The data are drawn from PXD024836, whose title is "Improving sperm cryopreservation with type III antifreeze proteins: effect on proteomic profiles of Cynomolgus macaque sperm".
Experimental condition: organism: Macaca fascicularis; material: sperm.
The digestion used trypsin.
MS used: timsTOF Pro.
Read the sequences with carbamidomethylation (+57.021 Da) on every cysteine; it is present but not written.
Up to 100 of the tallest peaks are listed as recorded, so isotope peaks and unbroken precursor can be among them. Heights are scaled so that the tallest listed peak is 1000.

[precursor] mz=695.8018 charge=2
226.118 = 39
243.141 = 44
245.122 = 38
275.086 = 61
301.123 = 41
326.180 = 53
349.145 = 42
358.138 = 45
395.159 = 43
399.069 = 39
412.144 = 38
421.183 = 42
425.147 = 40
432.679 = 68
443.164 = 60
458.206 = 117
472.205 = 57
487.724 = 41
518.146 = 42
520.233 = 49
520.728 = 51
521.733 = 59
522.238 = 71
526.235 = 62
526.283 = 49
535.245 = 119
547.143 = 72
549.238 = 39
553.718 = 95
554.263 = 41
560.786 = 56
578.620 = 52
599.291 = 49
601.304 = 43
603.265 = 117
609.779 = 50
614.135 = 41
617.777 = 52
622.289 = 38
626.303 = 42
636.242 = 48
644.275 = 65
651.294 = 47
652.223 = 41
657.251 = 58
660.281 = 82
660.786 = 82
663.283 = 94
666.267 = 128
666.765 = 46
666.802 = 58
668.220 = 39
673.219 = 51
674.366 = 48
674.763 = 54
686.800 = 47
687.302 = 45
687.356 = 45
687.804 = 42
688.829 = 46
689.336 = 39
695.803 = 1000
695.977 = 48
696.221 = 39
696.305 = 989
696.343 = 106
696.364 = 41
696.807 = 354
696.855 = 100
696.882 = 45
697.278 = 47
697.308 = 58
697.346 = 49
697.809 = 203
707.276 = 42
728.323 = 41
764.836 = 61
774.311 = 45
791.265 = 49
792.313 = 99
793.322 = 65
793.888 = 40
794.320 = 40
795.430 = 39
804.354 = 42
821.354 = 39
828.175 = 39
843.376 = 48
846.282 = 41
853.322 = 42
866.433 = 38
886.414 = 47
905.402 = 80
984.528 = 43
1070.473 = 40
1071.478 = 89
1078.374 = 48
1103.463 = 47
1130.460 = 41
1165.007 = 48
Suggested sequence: ANYHLENAGCNK (confidence 0.99)
Formula: C57H87N19O20S
Monoisotopic mass: 1389.6095 Da
Error: -14.7 ppm
Share of listed intensity explained: 47%
Backbone bonds with an ion: 9 of 11
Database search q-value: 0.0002
Measured neutral mass: 1389.589 Da
Cleavage: one end was not made by the enzyme
Explained peaks: precursor 2+ (695.803); precursor 2+ 13C (696.305); precursor 2+ 13C2 (696.807); y(10) 2+ (603.265); y(7) (792.313); y(6) (663.283); y(11) 2+ (660.281); y(11) 2+ 13C (660.786); y(8) (905.402); y(9) 2+ 13C (522.238); y(7) 13C (793.322); y(9) 2+ (521.733); b(5) (599.291); precursor-H2O 2+ (686.800); y(11)-H2O 2+ (651.294); precursor-H2O 2+ 13C (687.302); y(7)-H2O (774.311); y(2)-H2O (243.141); y(3) (421.183); precursor-H2O 2+ 13C2 (687.804); b(3) (349.145); b(10) (1130.460); b(6) (728.323); y(7) 13C2 (794.320); y(5) (549.238)